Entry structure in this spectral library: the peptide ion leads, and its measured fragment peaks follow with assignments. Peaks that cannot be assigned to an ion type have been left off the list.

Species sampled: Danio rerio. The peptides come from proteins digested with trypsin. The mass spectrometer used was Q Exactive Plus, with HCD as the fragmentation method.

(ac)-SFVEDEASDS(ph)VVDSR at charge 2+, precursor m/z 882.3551
[262.150:100] = y2
[120.080:97] = imm(F)
[259.107:91] = b2-H2O
[376.185:54] = b3
[277.117:50] = b2
[846.391:34] = y8-H3PO4
[377.174:33] = y3
[917.428:28] = y9-H3PO4
[1161.496:19] = y11-H3PO4
[476.244:17] = y4
[348.190:17] = a3
[175.118:17] = y1
[1290.538:15] = y12-H3PO4
[219.148:15] = internal-FV-CO
[759.359:14] = y7-H3PO4
[644.333:13] = y6-H3PO4
[344.144:13] = internal-VED
[505.227:13] = b4
[229.117:12] = internal-VE
[1046.471:11] = y10-H3PO4
[247.143:10] = internal-FV
[575.312:8] = y5
[944.367:8] = y8
[1015.406:7] = y9
[620.253:7] = b5
[245.076:6] = internal-ED
[374.118:6] = internal-EDE
[491.212:6] = internal-FVED
[227.065:6] = internal-ED-H2O
[356.107:6] = internal-EDE-H2O
[749.295:4] = b6
[201.123:4] = internal-VE-CO
[742.307:4] = y6
[158.092:4] = y1-NH3
[1259.475:4] = y11
[102.055:3] = a1
[358.175:3] = b3-H2O
[245.123:3] = y2-NH3
[1370.507:3] = y12-H2O
[602.243:3] = b5-H2O
[1126.435:2] = y10-H2O
[316.113:2] = internal-DEA
Posterior probability: 99%